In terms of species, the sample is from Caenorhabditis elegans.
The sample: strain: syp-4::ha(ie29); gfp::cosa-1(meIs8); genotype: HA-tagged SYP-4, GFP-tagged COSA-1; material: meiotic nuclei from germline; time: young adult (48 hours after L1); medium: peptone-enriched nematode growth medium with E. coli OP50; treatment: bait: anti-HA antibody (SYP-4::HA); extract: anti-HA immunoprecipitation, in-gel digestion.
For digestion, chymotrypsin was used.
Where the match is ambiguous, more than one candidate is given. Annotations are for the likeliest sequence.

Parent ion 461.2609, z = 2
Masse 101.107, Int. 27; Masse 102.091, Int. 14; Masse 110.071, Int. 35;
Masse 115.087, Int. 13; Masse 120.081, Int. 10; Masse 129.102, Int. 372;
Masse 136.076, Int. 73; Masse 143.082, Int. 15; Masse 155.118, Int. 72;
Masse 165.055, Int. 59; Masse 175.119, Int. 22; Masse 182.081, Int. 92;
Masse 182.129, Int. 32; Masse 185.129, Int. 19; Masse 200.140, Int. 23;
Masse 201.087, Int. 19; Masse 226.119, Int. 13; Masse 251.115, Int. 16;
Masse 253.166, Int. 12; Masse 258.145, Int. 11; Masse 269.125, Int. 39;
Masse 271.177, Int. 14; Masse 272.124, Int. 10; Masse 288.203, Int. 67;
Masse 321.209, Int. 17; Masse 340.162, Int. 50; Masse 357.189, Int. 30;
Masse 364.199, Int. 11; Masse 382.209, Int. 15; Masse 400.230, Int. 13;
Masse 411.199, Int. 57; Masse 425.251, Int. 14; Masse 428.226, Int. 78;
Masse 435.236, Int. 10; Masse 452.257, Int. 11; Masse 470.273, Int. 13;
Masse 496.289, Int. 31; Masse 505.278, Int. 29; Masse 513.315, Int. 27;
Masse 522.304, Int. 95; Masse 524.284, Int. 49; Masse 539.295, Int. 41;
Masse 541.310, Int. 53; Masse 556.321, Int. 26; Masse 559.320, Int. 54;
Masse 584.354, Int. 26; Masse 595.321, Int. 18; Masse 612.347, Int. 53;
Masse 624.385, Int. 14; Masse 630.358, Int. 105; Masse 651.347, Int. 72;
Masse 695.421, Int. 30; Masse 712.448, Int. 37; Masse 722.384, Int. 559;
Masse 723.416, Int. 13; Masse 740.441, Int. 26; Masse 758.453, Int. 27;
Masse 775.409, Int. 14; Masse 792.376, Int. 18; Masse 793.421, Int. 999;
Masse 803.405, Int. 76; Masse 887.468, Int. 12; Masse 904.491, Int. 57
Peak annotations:
m/z 182.081: y1 +Y
m/z 522.304: y4 +RLA
m/z 651.347: y5 +E
m/z 722.384: y6 +A
m/z 793.421: y7 +A
m/z 200.140: b2 +KA
m/z 271.177: b3 +A
m/z 556.321: b5 +ER
m/z 740.441: b7 +LA
m/z 505.278: y4-NH3
m/z 775.409: y7-H2O
m/z 182.129: b2-H2O
m/z 253.166: b3-H2O
m/z 382.209: b4-H2O
m/z 539.295: b5-NH3
m/z 723.416: b7-NH3
m/z 101.107: a1
m/z 712.448: a7
m/z 452.257: prec-H2O++
m/z 115.087: int. AA-CO
m/z 143.082: int. AA
m/z 185.129: int. LA
m/z 201.087: int. AE
m/z 272.124: int. AAE
m/z 357.189: int. AER
m/z 428.226: int. AAER
m/z 470.273: int. AERL
m/z 136.076: Imm-Y
Match: KAAERLAY
Estimated probability: 0.99
Other possibilities: n/a
Precursor mass error: -0.8 ppm | Explained intensity: 61% | Source protein: Stress-induced-phosphoprotein 1 (sti-1, O16259) | Precursor neutral mass: 920.507 Da | Order not shown by the fragments: L6-A7